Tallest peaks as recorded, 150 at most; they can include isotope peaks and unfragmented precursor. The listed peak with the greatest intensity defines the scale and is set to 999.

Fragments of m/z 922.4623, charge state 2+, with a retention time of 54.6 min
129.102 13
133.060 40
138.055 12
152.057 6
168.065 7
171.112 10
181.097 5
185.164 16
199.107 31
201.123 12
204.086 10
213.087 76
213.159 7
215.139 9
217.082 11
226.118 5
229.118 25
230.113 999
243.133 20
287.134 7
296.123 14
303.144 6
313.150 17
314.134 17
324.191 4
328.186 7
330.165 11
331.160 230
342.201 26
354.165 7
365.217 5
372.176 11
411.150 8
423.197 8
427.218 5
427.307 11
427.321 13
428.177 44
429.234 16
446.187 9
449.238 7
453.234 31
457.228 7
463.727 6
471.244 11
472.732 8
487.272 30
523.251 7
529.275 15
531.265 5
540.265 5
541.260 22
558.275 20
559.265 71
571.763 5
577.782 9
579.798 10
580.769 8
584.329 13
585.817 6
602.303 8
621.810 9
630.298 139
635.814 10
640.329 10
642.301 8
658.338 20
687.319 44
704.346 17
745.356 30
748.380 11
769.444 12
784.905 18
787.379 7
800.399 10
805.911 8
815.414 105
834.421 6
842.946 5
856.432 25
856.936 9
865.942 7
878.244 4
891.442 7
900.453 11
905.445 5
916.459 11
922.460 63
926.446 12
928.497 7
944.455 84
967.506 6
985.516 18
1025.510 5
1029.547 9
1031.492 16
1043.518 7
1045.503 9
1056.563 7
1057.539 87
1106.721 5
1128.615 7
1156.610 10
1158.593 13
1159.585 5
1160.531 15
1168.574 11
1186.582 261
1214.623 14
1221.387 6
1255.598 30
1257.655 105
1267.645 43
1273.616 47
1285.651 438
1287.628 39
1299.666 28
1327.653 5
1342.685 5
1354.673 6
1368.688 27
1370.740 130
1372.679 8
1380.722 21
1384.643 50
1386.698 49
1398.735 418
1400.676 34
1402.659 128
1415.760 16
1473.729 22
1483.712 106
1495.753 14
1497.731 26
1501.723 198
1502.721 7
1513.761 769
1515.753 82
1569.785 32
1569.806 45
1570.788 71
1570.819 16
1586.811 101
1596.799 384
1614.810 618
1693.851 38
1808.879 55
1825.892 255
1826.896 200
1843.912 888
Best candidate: SREWAGKELEVIDTPN (0.99)
Molecular formula: C80H126N22O28; Precursor mass error: -0.6 ppm; Matched intensity: 76%; Source protein: GTPase IMAP family member 6 (GIMAP6, Q6P9H5); Location: 83-98; Taxon: Homo sapiens; Neutral mass: 1842.910 Da
Annotated peaks: y1 = 133.060, y2 = 230.113, y3 = 331.160, y4 = 446.187, y6 = 658.338, y7 = 787.379, y11 = 1214.623, b4 = 559.265, b5 = 630.298, b6 = 687.319, b7 = 815.414, b8 = 944.455, b8(2+) = 472.732, b9 = 1057.539, b9(2+) = 529.275, b10 = 1186.582, b11 = 1285.651, b12 = 1398.735, b13 = 1513.761, b14 = 1614.810, b15(2+) = 856.432, y2-17 = 213.087, y3-18 = 313.150, y3-17 = 314.134, y4-18 = 428.177, y6-18 = 640.329, b8-18 = 926.446, b8-18(2+) = 463.727, b10-18 = 1168.574, b11-18 = 1267.645, b12-18 = 1380.722, b13-18 = 1495.753, b13-18(2+) = 748.380, b14-18 = 1596.799, b15-18 = 1693.851, a4 = 531.265, a5 = 602.303, a8 = 916.459, a9 = 1029.547, a10 = 1158.593, a11 = 1257.655, a12 = 1370.740, a14 = 1586.811, p(2+) = 922.460, p = 1843.912, int. TP-28 = 171.112, int. TP-18 = 181.097, int. VI-28 = 185.164, int. TP = 199.107, int. EV-28 = 201.123, int. VI = 213.159, int. EL-28 = 215.139, int. DT = 217.082, int. EV = 229.118, int. EL = 243.133, int. LEV-18 = 324.191, int. VID = 328.186, int. IDT = 330.165, int. LEV = 342.201, int. ELE-18 = 354.165, int. ELE = 372.176, int. IDTP = 427.218, int. VIDT = 429.234, int. EVID = 457.228, int. ELEV = 471.244, b15(2+) M+1 = 856.936

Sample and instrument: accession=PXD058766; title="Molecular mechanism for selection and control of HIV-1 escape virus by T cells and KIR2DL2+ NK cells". Species in the dataset: Homo sapiens and Human immunodeficiency virus 1. Experimental condition: strain: CD4.221-C*12:02; material: B lymphoblastoid cells; treatment: HIV-1 NL4-3 infection; genotype: virus wild type; time: 3 days post infection; extract: HLA class I peptides (W6/32 immunoprecipitation); fraction: odd fraction pool. Enzyme: none (no digestion step). Instrument: Q Exactive HF.